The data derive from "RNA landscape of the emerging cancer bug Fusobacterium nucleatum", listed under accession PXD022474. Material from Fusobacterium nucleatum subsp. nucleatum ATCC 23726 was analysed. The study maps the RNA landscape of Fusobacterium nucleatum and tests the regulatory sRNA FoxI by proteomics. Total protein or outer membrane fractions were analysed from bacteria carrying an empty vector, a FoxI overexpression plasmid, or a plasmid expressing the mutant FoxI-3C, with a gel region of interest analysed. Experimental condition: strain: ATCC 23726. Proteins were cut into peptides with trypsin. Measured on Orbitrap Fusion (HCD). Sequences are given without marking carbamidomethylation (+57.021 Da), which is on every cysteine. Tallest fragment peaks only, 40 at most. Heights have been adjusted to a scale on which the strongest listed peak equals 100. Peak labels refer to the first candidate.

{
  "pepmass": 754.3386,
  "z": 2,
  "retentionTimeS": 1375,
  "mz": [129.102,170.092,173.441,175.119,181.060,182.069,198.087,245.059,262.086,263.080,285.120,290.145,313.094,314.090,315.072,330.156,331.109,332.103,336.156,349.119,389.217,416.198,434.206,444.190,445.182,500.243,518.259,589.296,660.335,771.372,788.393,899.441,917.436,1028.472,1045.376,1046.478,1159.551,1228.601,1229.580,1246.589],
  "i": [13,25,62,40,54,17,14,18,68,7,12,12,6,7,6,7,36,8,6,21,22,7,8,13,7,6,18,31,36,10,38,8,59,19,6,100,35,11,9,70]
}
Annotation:
175.119	y1
290.145	y2
389.217	y3
518.259	y4
589.296	y5
660.335	y6
788.393	y7
917.436	y8
1046.478	y9
1159.551	y10
1246.589	y11
262.086	b2
349.119	b3
500.243	y4-18
771.372	y7-17
1028.472	y9-18
1229.580	y11-17
198.087	b2-64
245.059	b2-17
285.120	b3-64
331.109	b3-18
444.190	b4-18
445.182	b4-17
Peptide matches:
1. NM[Oxidation]SIEEQAAEVDR | 99%
Mods: oxidation on M2 | Formula: C59H98N18O26S | Precursor mass error: +0.4 ppm | Intensity explained: 73% | Cleavages seen: 11 of 12 | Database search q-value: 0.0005 | From protein: Inosine-5'-monophosphate dehydrogenase (guaB, D5RBF8) | Position in protein: 74-86 | Organism: Fusobacterium nucleatum | Precursor neutral mass: 1506.663 Da | Order taken from the database: N1-M2